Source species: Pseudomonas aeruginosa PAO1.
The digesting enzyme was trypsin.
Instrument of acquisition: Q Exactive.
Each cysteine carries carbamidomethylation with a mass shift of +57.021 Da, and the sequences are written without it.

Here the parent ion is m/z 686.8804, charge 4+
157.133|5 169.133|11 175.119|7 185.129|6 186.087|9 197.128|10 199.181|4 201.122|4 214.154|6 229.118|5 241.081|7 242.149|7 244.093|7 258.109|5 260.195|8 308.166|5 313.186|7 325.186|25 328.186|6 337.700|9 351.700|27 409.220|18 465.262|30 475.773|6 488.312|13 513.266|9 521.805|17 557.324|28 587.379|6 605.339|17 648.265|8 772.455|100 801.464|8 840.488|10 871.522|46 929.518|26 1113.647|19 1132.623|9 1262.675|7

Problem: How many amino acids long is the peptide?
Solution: The peptide has 26 residues.

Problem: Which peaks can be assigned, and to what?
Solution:
260.195,y2 +IK
488.312,y4 +DL
587.379,y5 +V
772.455,y7 +GQ
871.522,y8 +V
1132.623,y10 +NF
308.166,b3 +LGH
409.220,b4 +T
605.339,b6 +PV
351.700,b7^2 +P
801.464,b8 +V
929.518,b9 +Q
465.262,b9^2
521.805,b10^2 +L
1113.647,b11 +A
557.324,b11^2
157.133,internal LA-CO
169.133,internal PV-CO
185.129,internal LA
186.087,internal GQ
197.128,internal PV
201.122,internal DL-CO
214.154,internal QL-CO
229.118,internal DL
242.149,internal QL
244.093,internal EN
258.109,internal GAE
313.186,internal QLA
325.186,internal PVQ
328.186,internal VDL

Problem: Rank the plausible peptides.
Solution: LGHTPVPVQLAIGAEENFVGQVDLIK, confident

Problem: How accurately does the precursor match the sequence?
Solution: That is an error of +0.6 ppm, since the calculated m/z is 686.8800.